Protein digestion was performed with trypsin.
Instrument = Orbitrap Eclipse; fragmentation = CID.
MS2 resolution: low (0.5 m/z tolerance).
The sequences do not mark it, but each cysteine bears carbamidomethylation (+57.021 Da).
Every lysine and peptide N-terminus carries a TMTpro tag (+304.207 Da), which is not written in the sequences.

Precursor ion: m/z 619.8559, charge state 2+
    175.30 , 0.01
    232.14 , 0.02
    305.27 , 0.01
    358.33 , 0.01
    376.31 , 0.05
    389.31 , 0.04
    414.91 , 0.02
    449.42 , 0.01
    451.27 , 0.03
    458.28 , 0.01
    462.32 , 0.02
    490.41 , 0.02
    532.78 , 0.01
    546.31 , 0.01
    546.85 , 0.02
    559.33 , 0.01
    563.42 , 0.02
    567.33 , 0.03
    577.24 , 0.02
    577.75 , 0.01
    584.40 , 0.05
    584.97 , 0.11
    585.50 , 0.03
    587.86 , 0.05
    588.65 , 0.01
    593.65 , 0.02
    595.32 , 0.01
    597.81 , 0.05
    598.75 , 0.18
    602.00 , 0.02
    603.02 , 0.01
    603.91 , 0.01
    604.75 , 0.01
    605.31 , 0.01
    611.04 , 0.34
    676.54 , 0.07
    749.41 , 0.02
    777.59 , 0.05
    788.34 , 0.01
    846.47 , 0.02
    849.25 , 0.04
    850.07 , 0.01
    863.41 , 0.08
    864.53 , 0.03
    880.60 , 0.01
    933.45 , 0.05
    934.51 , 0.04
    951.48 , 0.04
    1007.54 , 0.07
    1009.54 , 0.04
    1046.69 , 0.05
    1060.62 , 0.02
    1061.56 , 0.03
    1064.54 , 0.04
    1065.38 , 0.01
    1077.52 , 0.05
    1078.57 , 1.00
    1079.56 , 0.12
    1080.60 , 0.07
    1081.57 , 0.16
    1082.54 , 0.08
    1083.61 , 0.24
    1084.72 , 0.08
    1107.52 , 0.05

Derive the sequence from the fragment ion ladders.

The precursor at m/z 619.8559 with charge 2+ has a neutral mass of 1237.697 Da.

b ladder, starting at 1.007 for a proton, read from the N-terminus:
b1 376.31: +375.30 = A with the terminal +304.21
b3 577.24: +200.93 = a gap that may be N + S (this step gives no order)
b4 676.54: +99.30 = V
b5 777.59: +101.05 = T
b7 951.48: +173.89 = tentatively S + S
b8 1064.54: +113.06 = L/I
Delta (MH+ - H2O - last b): 156.15 = R

Putting the steps together: A[200.93 Da]VT[173.89 Da]LR. This is not a full sequence. Any L could be I.

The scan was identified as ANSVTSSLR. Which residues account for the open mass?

200.93: NS, 201.075 by calculation
173.89: SS, 174.064 by calculation
Its calculated mass is 1237.695 Da, and the precursor gives 1237.697.

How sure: 99%
Identified fragments:
b1: 376.31
y5: 563.42
b3: 577.24
parent-H2O++: 611.04
b4: 676.54
b5: 777.59
y8: 863.41
b7-H2O: 933.45
b7: 951.48
b8-H2O: 1046.69
b8: 1064.54
b8 isotope: 1065.38